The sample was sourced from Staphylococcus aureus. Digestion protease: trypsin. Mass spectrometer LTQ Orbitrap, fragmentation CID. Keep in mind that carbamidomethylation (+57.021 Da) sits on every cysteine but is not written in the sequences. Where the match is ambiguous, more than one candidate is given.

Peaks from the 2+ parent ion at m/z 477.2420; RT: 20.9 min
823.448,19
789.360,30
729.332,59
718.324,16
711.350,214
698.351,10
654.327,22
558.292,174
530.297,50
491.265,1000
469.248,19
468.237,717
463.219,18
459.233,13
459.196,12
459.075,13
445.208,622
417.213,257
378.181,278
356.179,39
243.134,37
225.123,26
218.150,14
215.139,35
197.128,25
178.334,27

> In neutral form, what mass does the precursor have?
The expression (m/z − 1.00728) × 2 evaluates to 952.469 Da.

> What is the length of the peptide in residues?
Number of residues: 8.

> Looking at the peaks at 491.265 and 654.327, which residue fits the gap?
The two peaks differ by 163.062; this matches tyrosine (Y), residue mass 163.063.

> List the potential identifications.
EIGYICAK 99%

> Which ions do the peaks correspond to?
215.139  a2
218.150  y2
225.123  b2-18
243.134  b2
356.179  y6^2+
378.181  y3
445.208  b4-18
463.219  b4
468.237  prec-18^2+
491.265  y4
558.292  b5-18
654.327  y5
711.350  y6
718.324  b6-18
789.360  b7-18

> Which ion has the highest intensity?
m/z 491.265, ion y4, the last 4 residues (ICAK), charge 1+.

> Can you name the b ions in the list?
b2 and b4.